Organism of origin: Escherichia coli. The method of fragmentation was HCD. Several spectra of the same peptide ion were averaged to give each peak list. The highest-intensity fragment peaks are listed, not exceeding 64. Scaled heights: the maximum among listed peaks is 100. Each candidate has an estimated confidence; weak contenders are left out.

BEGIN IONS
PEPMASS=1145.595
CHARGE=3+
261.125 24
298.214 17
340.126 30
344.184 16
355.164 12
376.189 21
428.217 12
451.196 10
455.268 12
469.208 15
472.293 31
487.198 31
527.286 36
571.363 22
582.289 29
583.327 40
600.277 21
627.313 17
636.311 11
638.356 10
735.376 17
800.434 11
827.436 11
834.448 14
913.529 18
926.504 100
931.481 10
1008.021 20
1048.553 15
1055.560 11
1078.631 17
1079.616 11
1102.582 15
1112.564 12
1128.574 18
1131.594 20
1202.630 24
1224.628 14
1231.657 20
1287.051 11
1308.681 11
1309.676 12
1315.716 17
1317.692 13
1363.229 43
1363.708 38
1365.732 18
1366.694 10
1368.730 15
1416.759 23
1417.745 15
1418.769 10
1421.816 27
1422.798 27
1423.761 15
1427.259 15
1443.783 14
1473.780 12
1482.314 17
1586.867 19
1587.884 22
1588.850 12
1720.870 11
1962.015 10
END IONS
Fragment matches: 472.293 -> y4; 571.363 -> y5 +V; 800.434 -> y7 +ND; 913.529 -> y8 +L; 1131.594 -> y10 +SM; 1202.630 -> y11 +A; 1315.716 -> y12 +L; 1416.759 -> y13 +T; 1586.867 -> y15 +GL; 1102.582 -> y21^2+; 355.164 -> b4; 1231.657 -> b11; 455.268 -> y4-NH3; 1008.021 -> y19-NH3^2+; 1417.745 -> y26-H2O^2+; 1309.676 -> b25-NH3^2+; 1366.694 -> b26-NH3^2+; 1587.884 -> y15 iso1
Rank 1: Q[-17.0265]VGSN[+0.9840]IKPFLYTAAMDKGLTLASMLNDVPISR (prob. 90%)
Modifications: cyclisation to pyroglutamate on Q1 and deamidation on N5
Formula: C153H248N38O47S2
Calculated monoisotopic mass: 3433.7625 Da
Share of listed intensity explained: 26%
From protein: Penicillin-binding protein 1A (mrcA, P02918)
Organism: Escherichia coli
Order taken from the database: Q1-S4, N5-Y11, T12-K17, G18-L19, S23-M24, N26-D27, P29-R32